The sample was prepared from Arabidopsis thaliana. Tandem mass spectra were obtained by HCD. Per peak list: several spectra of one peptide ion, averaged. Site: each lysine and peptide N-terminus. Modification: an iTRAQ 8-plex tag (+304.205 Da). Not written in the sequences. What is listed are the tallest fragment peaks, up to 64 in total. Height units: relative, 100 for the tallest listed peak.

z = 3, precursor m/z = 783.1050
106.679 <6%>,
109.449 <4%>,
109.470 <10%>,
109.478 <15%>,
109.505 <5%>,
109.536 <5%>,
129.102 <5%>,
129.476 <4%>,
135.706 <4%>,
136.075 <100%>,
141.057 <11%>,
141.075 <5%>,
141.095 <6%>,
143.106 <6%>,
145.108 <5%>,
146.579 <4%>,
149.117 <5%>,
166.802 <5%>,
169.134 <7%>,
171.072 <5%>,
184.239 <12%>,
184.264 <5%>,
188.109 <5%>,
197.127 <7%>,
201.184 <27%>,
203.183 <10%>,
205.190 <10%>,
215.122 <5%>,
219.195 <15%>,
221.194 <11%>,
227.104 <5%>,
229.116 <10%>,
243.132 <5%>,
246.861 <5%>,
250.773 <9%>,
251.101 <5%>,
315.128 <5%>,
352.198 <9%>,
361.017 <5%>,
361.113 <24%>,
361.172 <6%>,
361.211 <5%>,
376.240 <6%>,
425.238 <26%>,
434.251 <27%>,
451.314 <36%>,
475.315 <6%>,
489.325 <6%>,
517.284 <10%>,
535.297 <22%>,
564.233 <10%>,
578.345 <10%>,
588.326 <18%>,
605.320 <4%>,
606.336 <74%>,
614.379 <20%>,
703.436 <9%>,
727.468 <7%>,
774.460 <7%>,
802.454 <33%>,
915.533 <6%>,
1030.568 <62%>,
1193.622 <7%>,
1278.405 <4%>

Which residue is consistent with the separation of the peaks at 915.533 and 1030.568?
Subtraction gives 115.035, which matches the residue mass of aspartate (D) (115.027).

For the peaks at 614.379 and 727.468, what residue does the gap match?
A gap of 113.089 fits leucine or isoleucine (L/I), residue mass 113.084.

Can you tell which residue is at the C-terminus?
K, lysine.

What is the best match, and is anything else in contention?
{"ETAPVLDYLENALYK": "near certain"}

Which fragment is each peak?
136.08 [Y immonium]; 169.13 [PV-CO internal]; 197.13 [PV internal]; 229.12 [LD internal]; 243.13 [LE internal]; 315.13 [ENA internal]; 425.24 [PVLD internal]; 434.25 [b(1)]; 451.31 [y(1)]; 517.28 [b(2)-H2O]; 535.30 [b(2)]; 578.35 [a(3)]; 588.33 [b(3)-H2O]; 606.34 [b(3)]; 614.38 [y(2)]; 727.47 [y(3)]; 774.46 [a(5)]; 802.45 [b(5)]; 915.53 [b(6)]; 1030.57 [b(7)]; 1193.62 [b(8)]

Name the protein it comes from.
Glutathione S-transferase L3 (GSTL3, Q9LZ06), residues 145 to 159.

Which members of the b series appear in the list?
b1, b2, b3, b5, b6, b7 and b8.

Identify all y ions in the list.
y1, y2 and y3.